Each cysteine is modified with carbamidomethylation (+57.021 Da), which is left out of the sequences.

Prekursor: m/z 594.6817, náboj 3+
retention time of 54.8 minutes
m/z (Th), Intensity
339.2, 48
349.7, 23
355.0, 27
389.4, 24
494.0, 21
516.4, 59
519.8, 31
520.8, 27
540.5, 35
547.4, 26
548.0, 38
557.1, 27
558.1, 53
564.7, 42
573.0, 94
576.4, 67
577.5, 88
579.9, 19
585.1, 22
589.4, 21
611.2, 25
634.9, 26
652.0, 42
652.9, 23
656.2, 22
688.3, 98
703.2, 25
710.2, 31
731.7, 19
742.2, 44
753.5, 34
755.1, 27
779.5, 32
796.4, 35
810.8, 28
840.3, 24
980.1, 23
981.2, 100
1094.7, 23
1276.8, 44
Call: VPVPTGSLTELVTVLEK
Conf.: 90%
Mods: none
Mass error: +2.6 ppm
Matched intensity: 24%
Protein match: Glyceraldehyde-3-phosphate dehydrogenase (C8U37_105161, A0A2T5IN64)
Position in protein: 235-251
Protein's organism: Trichococcus patagoniensis
Stretches of unproven order: V1-S7, T9-L11, T13-V14, L15-K17
Peaks accounted for:
y3: 389.4
y5: 589.4
y6: 688.3
y9++: 516.4
y10++: 573.0
b11: 1094.7
b11++: 548.0

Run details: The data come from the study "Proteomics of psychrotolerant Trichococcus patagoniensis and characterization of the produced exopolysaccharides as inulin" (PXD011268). In terms of species, the sample is from Trichococcus patagoniensis. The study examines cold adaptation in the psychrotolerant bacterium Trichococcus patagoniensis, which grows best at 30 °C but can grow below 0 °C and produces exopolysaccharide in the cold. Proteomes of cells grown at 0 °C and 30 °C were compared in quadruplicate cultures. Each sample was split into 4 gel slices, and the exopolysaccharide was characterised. Recorded for this sample: strain: DSM 18806T; material: cells; treatment: growth at 30 °C; extract: French press lysate, in-gel tryptic digest; fraction: gel slice b. The proteins underwent trypsin digestion. Fragmentation: CID; instrument: LTQ Orbitrap. Fragment m/z values are accurate only to about 0.5.